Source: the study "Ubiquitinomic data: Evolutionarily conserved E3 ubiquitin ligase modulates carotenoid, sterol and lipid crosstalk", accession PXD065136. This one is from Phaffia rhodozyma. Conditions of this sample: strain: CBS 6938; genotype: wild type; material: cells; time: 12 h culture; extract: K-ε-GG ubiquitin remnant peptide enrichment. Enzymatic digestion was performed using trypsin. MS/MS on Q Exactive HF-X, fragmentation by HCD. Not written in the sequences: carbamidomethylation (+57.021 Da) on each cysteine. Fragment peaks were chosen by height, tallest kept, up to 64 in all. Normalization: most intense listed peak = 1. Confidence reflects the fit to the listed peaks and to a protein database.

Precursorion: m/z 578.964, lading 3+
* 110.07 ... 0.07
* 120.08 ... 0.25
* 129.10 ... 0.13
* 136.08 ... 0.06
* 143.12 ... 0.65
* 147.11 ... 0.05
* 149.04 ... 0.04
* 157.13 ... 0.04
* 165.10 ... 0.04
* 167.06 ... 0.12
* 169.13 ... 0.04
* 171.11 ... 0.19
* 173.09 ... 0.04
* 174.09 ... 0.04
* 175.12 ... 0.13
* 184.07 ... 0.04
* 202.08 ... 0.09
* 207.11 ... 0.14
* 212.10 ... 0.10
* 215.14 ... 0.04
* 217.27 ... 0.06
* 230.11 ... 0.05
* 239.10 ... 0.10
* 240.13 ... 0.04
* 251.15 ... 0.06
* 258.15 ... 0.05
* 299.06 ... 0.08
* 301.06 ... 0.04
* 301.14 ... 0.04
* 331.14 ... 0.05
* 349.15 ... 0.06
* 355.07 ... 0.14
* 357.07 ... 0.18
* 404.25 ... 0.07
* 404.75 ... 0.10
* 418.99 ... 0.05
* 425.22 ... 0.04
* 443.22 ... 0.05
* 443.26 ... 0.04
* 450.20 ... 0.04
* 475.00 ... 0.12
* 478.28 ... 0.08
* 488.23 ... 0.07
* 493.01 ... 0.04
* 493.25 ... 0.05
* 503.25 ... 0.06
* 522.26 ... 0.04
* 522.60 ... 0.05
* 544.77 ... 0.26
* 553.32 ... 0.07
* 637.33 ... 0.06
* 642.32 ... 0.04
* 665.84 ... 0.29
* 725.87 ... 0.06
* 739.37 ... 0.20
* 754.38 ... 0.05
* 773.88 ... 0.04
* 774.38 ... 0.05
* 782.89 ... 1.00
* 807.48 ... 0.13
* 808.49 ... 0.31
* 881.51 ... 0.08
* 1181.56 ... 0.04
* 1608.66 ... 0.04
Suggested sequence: GISFK[GG]LQEEERER - 99%
Chemical formula: C73H119N23O26; Explained intensity: 49%; Cleavages seen: 6 of 12; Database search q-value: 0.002; Protein match: 40s ribosomal protein s17 (A0A0F7SNK2); Protein positions: 124-136; Measured neutral mass: 1733.870 Da
What each peak is:
* 110.07 ... 0.07 <?>
* 120.08 ... 0.25 <immonium F>
* 129.10 ... 0.13 <?>
* 136.08 ... 0.06 <?>
* 143.12 ... 0.65 <a2>
* 147.11 ... 0.05 <?>
* 149.04 ... 0.04 <?>
* 157.13 ... 0.04 <?>
* 165.10 ... 0.04 <?>
* 167.06 ... 0.12 <?>
* 169.13 ... 0.04 <?>
* 171.11 ... 0.19 <b2>
* 173.09 ... 0.04 <?>
* 174.09 ... 0.04 <?>
* 175.12 ... 0.13 <y1>
* 184.07 ... 0.04 <?>
* 202.08 ... 0.09 <?>
* 207.11 ... 0.14 <?>
* 212.10 ... 0.10 <?>
* 215.14 ... 0.04 <?>
* 217.27 ... 0.06 <?>
* 230.11 ... 0.05 <?>
* 239.10 ... 0.10 <?>
* 240.13 ... 0.04 <b3-18>
* 251.15 ... 0.06 <?>
* 258.15 ... 0.05 <b3>
* 299.06 ... 0.08 <?>
* 301.06 ... 0.04 <?>
* 301.14 ... 0.04 <?>
* 331.14 ... 0.05 <?>
* 349.15 ... 0.06 <?>
* 355.07 ... 0.14 <?>
* 357.07 ... 0.18 <?>
* 404.25 ... 0.07 <?>
* 404.75 ... 0.10 <?>
* 418.99 ... 0.05 <?>
* 425.22 ... 0.04 <?>
* 443.22 ... 0.05 <?>
* 443.26 ... 0.04 <?>
* 450.20 ... 0.04 <?>
* 475.00 ... 0.12 <?>
* 478.28 ... 0.08 <?>
* 488.23 ... 0.07 <y7(2+)>
* 493.01 ... 0.04 <?>
* 493.25 ... 0.05 <y10(3+)>
* 503.25 ... 0.06 <?>
* 522.26 ... 0.04 <y11(3+)>
* 522.60 ... 0.05 <y11(3+)+i>
* 544.77 ... 0.26 <y8(2+)>
* 553.32 ... 0.07 <?>
* 637.33 ... 0.06 <?>
* 642.32 ... 0.04 <?>
* 665.84 ... 0.29 <y9(2+)>
* 725.87 ... 0.06 <?>
* 739.37 ... 0.20 <y10(2+)>
* 754.38 ... 0.05 <?>
* 773.88 ... 0.04 <y11-18(2+)>
* 774.38 ... 0.05 <y11-17(2+)>
* 782.89 ... 1.00 <y11(2+)>
* 807.48 ... 0.13 <?>
* 808.49 ... 0.31 <?>
* 881.51 ... 0.08 <?>
* 1181.56 ... 0.04 <?>
* 1608.66 ... 0.04 <?>